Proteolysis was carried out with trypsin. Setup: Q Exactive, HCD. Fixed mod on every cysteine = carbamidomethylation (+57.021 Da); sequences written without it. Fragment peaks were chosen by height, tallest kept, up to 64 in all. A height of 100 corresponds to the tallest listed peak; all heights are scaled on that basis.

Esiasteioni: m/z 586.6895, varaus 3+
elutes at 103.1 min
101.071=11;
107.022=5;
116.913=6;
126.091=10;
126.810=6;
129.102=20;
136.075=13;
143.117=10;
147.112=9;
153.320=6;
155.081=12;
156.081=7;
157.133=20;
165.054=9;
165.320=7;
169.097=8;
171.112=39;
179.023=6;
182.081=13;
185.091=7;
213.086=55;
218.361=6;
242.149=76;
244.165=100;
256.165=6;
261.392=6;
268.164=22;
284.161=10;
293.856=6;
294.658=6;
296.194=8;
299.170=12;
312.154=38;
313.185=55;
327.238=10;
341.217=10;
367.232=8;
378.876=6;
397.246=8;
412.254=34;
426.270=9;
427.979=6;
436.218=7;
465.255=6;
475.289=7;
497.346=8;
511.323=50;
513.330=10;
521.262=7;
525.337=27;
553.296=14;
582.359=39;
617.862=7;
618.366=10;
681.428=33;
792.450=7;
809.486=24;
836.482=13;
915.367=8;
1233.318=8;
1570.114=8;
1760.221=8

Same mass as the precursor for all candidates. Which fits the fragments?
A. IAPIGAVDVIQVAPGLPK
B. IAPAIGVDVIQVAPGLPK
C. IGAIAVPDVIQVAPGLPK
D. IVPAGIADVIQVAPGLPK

Option: C; peptide: IGAIAVPDVIQVAPGLPK.

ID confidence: 98%
Labelled peaks:
imm Q: 101.071
y1-H2O: 129.102
a2: 143.117
y1: 147.112
int PG: 155.081
int AP: 169.097
b2: 171.112
int PD-CO: 185.091
int PD: 213.086
b3: 242.149
y2: 244.165
y5²⁺: 256.165
int AVP: 268.164
int QVA: 299.170
int VPD: 312.154
int GAIA: 313.185
y7²⁺: 341.217
y4-NH3: 397.246
int IQVA: 412.254
b5: 426.270
a6: 497.346
y5: 511.323
b6: 525.337
int PDVIQ: 553.296
y6: 582.359
y7: 681.428
y8: 809.486
b9: 836.482